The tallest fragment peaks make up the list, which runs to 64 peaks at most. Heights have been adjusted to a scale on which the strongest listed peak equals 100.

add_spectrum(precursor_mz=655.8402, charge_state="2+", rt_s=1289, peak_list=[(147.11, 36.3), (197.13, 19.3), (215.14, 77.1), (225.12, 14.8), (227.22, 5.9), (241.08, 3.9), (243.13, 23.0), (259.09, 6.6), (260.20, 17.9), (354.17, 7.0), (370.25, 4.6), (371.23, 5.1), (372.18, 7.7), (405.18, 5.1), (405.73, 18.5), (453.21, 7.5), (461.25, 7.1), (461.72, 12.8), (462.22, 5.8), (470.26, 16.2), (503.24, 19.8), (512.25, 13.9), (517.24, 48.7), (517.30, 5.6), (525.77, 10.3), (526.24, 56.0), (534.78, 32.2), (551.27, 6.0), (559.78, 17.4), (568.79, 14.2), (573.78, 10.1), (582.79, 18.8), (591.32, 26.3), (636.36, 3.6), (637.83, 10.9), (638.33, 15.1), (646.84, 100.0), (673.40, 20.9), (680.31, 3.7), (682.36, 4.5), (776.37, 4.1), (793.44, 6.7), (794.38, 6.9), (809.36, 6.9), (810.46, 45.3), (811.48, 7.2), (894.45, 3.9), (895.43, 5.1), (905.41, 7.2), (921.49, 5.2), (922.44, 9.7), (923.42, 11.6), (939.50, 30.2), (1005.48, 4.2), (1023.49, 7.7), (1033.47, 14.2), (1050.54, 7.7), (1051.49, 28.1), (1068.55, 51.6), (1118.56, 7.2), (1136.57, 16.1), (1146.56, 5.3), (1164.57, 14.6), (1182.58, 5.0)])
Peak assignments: y1 (147.11), y2 (260.20), y4 (517.30), y5 (673.40), y6 (810.46), y6++ (405.73), y7 (939.50), y7++ (470.26), y8 (1068.55), y8++ (534.78), y9++ (591.32), b2 (243.13), b3 (372.18), b6 (794.38), b7 (923.42), b7++ (462.22), b8 (1051.49), b8++ (526.24), b9 (1164.57), b9++ (582.79), y3-H2O (370.25), y3-NH3 (371.23), y6-NH3 (793.44), y7-H2O (921.49), y7-H2O++ (461.25), y8-H2O (1050.54), y8-H2O++ (525.77), b2-H2O (225.12), b3-H2O (354.17), b6-H2O (776.37), b7-H2O (905.41), b7-H2O++ (453.21), b8-H2O (1033.47), b8-H2O++ (517.24), b9-H2O (1146.56), b9-H2O++ (573.78), a2 (215.14), a7 (895.43), a8 (1023.49), a9 (1136.57), precursor-H2O++ (646.84), int EE-H2O (241.08), int EE (259.09), int HREQ (551.27)
Possible sequences:
1) ELEEHREQIK (secure, 99%)
Theoretical neutral mass: 1309.6626 Da
Backbone bonds with an ion: 9 of 9
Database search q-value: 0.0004
From protein: Eukaryotic translation initiation factor 4 gamma 1a isoform X1 (eif4g1a, A0A8M3B020)
Residues: 1033-1042
Protein's organism: Danio rerio
Observed mass: 1309.666 Da
Residues the ladder does not order: none

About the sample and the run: Origin (species): Danio rerio. Enzyme used for proteolysis: trypsin. MS/MS fragmentation: HCD.